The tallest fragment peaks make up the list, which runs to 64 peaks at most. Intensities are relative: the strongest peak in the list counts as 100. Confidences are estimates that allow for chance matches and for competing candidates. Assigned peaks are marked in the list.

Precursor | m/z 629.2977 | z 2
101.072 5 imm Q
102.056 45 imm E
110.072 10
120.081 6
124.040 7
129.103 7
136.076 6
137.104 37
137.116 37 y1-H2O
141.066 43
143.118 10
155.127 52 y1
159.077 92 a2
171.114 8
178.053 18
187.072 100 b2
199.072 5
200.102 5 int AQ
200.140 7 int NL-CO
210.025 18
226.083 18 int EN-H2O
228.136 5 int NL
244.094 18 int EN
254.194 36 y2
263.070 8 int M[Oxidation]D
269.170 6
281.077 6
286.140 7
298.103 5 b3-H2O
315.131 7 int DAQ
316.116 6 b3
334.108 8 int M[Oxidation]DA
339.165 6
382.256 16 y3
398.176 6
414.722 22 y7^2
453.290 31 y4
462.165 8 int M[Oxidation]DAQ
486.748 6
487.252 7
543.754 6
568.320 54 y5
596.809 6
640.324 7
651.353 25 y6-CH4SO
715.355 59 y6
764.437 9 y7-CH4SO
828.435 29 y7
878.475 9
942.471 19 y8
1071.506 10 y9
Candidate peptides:
#1 GEENLM[Oxidation]DAQVK[Label:13C(6)15N(2)] (99%)
PTMs: oxidation on M6 and a heavy SILAC label on K11
Share of listed intensity explained: 75%
Bonds covered: 9 of 10
Order taken from the database: G1-E2

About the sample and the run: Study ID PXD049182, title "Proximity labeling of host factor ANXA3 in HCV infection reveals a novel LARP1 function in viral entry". Experimental condition: organism: Homo sapiens; hepatitis C virus; strain: Huh7.5; material: cell lysate streptavidin pull-down; extract: biotinylated proteins, streptavidin enrichment, in-gel trypsin digest. Protease for the digest: trypsin. Instrument used: Q Exactive. Fragmentation used: HCD.